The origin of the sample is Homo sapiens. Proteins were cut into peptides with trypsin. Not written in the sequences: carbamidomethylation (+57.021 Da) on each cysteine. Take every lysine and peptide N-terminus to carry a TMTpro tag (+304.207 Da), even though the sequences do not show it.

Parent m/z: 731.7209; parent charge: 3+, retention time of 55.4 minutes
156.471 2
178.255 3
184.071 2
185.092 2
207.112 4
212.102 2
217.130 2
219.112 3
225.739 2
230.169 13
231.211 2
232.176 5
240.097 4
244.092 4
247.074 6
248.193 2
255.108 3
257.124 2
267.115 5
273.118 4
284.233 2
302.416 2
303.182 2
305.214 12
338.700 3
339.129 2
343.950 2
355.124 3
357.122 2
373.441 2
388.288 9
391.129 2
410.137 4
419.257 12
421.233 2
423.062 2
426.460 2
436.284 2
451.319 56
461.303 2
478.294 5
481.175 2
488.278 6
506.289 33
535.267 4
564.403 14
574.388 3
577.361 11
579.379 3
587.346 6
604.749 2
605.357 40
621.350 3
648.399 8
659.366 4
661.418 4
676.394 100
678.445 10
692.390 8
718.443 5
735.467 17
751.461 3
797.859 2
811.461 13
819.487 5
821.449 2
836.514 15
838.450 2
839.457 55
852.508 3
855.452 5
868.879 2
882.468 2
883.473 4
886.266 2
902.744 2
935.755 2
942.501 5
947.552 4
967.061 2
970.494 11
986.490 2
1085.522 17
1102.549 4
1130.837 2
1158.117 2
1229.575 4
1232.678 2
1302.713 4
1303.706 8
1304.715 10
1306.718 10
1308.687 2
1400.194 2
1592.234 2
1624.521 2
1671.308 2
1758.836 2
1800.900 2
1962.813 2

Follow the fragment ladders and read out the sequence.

Precursor record: m/z 731.7209 | charge 3+ | neutral mass 2192.141 Da.

From a start of water plus a proton (19.018), the y ions read from the C-terminal end:
y1 451.319: +432.301 = K(+304.21)
y2 564.403: +113.084 = L/I
y3 678.445: +114.042 = N
y4 735.467: +57.022 = G
y5 836.514: +101.047 = T
Last y ion to whole peptide (MH+): 1356.63 = a gap, not read here

Series: b; read from: N-terminus; start: a proton (1.007):
b1 419.257: +418.250 = N with the terminal +304.21
b2 506.289: +87.032 = S
b3 605.357: +99.068 = V
b4 676.394: +71.037 = A
b5 839.457: +163.063 = Y
b6 986.490: +147.033 = M(+15.99)
b8 1229.575: +243.085 = tentatively D + Q, or E + N, or G + W, order unknown

Across the two ladders, b 1229.575 to the complement of y 836.514: 128.07 = Q

From these steps alone: NSVAYM(ox)<243.085>QTGNLK. Read L as L or I.

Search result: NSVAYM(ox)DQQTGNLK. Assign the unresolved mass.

243.085 Da is DQ, whose residues add up to 243.086.
Total: 2192.139 Da calculated, 2192.141 Da from the precursor.

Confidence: 99%
Fragment matches: 451.319 y1, 564.403 y2, 678.445 y3, 735.467 y4, 836.514 y5, 419.257 b1, 506.289 b2, 605.357 b3, 676.394 b4, 839.457 b5, 986.490 b6, 1229.575 b8, 661.418 y3-NH3, 718.443 y4-NH3, 819.487 y5-NH3, 947.552 y6-NH3, 488.278 b2-H2O, 587.346 b3-H2O, 659.366 b4-NH3, 821.449 b5-H2O, 478.294 a2, 577.361 a3, 648.399 a4, 811.461 a5, 244.092 internal DQ, 255.108 internal TGN-H2O, 257.124 internal QQ, 273.118 internal TGN, 391.129 internal M(ox)DQ, 305.214 cleaved tag